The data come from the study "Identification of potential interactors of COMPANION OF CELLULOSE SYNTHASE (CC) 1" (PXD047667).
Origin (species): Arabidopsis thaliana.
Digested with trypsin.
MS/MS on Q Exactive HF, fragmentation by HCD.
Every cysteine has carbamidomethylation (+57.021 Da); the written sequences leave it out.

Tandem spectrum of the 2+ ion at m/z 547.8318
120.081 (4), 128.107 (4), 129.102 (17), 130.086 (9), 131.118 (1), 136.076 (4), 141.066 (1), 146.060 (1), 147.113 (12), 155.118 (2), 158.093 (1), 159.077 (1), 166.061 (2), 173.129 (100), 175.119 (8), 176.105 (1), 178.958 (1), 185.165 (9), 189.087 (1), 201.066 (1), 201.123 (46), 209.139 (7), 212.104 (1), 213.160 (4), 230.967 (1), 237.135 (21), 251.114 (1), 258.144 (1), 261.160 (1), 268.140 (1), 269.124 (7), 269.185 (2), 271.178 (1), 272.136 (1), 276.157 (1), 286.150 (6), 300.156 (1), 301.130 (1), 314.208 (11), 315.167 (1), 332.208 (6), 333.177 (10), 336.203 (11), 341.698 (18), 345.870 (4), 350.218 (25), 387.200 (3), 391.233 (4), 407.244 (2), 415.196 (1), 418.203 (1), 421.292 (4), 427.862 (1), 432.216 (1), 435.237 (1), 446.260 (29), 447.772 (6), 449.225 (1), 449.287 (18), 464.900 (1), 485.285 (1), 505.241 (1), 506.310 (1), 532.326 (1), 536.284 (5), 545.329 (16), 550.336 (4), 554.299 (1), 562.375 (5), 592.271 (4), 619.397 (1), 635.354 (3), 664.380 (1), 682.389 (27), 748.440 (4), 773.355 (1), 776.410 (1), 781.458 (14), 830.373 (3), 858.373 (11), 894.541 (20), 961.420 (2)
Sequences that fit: {"TVLVHVIGEK": "99%"}
Formula: C50H87N13O14
Calculated monoisotopic mass: 1093.6495 Da
Precursor error: -0.5 ppm
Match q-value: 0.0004
Neutral mass: 1093.649 Da
Stretches of unproven order: T1-V2
Marked peaks:
y1-H2O: 129.102
y1-NH3: 130.086
y1: 147.113
a2: 173.129
int. VL-CO: 185.165
b2: 201.123
int. VH-CO: 209.139
int. VL: 213.160
int. VH: 237.135
y2-H2O: 258.144
y2: 276.157
int. IGE: 300.156
b3: 314.208
y3-H2O: 315.167
y3: 333.177
int. VHV: 336.203
y6^2: 341.698
int. LVH: 350.218
y7^2: 391.233
y4: 446.260
y8^2: 447.772
int. VLVH: 449.287
b5-H2O: 532.326
y5: 545.329
b5: 550.336
y6-H2O: 664.380
y6: 682.389
y7: 781.458
y8: 894.541